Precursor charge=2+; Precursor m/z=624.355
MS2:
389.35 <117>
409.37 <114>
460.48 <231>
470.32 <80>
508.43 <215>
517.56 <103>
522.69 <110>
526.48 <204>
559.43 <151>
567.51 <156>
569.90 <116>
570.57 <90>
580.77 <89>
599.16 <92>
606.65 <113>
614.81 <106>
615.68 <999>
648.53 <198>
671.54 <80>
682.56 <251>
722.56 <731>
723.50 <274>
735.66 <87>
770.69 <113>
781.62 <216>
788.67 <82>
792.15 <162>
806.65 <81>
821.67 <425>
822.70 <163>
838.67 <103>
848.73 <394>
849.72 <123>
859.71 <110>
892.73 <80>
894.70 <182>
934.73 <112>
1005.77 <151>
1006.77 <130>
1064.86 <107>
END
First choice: EIALVYVAVDR
Reliability: confident
Lower-ranked matches: none found
Formula: C57H94N14O17
Source protein: protein-disulfide reductase (SELMODRAFT_440252, D8RAI0)
Neutral mass: 1246.695 Da
Stretches of unproven order: E1-I2, V9-R11
Peak assignments:
- 389.35: y3+
- 460.48: y4+
- 559.43: y5+
- 722.56: y6+
- 821.67: y7+
- 934.73: y8+
- 1005.77: y9+
- 526.48: b5+
- 788.67: b7+
- 859.71: b8+
- 409.37: b4-H2O+
- 508.43: b5-H2O+
- 671.54: b6-H2O+
- 770.69: b7-H2O+
- 615.68: parent-H2O++
- 723.50: y6+ isotope
- 822.70: y7+ isotope

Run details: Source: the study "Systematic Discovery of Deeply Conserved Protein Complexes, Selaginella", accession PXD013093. Origin (species): Selaginella moellendorffii. Recorded for this sample: run type: fraction series; material: green tissue; extract: native protein extract, size exclusion chromatography; fraction: SEC fraction 20. Digestion protease: trypsin. What were the spectra measured on? Orbitrap Fusion Lumos. Fragment m/z values are accurate only to about 0.5.